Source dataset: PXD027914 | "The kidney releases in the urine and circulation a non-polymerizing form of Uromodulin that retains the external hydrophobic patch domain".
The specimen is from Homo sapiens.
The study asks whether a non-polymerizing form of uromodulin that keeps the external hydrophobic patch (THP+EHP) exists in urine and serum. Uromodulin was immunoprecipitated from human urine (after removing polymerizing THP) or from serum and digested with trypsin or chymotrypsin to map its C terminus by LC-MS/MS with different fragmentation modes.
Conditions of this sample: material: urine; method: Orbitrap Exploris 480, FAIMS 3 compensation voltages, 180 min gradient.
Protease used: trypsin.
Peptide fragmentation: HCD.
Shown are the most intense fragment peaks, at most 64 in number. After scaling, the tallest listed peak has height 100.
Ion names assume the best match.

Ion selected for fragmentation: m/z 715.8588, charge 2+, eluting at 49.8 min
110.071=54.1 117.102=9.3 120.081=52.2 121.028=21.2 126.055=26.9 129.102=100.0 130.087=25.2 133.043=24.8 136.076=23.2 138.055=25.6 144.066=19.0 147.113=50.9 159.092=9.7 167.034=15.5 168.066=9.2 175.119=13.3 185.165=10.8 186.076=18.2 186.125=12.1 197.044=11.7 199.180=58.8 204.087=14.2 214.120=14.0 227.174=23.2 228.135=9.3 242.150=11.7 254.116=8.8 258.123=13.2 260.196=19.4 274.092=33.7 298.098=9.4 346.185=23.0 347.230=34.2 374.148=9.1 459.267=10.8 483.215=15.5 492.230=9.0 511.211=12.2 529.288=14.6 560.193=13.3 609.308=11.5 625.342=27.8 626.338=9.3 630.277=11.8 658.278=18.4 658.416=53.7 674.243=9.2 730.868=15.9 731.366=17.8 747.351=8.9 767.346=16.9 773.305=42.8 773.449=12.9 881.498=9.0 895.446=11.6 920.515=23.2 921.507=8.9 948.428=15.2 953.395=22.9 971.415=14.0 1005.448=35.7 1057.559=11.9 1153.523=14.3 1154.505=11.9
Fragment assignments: 147.113 y1+, 260.196 y2+, 347.230 y3+, 658.416 y6+, 773.449 y7+, 920.515 y8+, 1057.559 y9+, 529.288 y9++, 609.308 y10++, 214.120 b2+, 374.148 b3+, 511.211 b4+, 658.278 b5+, 773.305 b6+, 971.415 b8+, 129.102 y1-H2O+, 130.087 y1-NH3+, 953.395 b8-H2O+, 1153.523 b10-H2O+, 1154.505 b10-NH3+, 186.125 a2+, 483.215 a4+, 298.098 int C[Carbamidomethyl]H, 560.193 int C[Carbamidomethyl]HFD, 110.071 imm. H, 120.081 imm. F, 133.043 imm. C(cam)
Ranked matches:
- VNC[Carbamidomethyl]HFDPTISLK	0.99
Mods: carbamidomethylation on C3 | Chemical formula: C63H99N17O19S | Theoretical neutral mass: 1429.7024 Da | Precursor mass error: +0.5 ppm | Share of listed intensity explained: 53% | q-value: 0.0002 | From protein: Betaine--homocysteine S-methyltransferase 1 (BHMT, Q93088) | Protein positions: 215-226 | Organism: Homo sapiens | Measured neutral mass: 1429.703 Da | Cleavage: one end was not made by the enzyme